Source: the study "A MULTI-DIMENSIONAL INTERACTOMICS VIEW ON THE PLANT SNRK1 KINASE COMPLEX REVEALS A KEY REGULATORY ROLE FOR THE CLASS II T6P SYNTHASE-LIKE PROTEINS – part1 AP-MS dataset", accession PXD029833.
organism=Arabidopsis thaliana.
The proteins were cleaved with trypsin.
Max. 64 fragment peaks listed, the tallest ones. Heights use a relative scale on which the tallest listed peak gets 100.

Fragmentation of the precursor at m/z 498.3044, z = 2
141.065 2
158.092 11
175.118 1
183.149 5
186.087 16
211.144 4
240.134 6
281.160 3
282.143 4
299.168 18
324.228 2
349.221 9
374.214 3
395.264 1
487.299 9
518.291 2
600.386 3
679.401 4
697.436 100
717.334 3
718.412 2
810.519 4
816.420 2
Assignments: 158.092 (a2), 175.118 (y1), 183.149 (internal-IP-CO), 186.087 (b2), 211.144 (internal-IP), 281.160 (b3-H2O), 282.143 (b3-NH3), 299.168 (b3), 324.228 (internal-IPI), 349.221 (y7 2+), 374.214 (y4), 395.264 (internal-AIPI), 487.299 (y5), 600.386 (y6), 697.436 (y7), 810.519 (y8)
Interpretation: NAIPILAAGR (prob. 99%)
Modified residues: none
Monoisotopic mass: 994.5924 Da
Precursor error: +1.9 ppm
Explained intensity: 91%
From protein: DEAD-box ATP-dependent RNA helicase 52 (RH52, Q9M2F9)
Location: 175-184
Species: Arabidopsis thaliana
Residues whose order the peaks leave open: N1-A2, A7-G9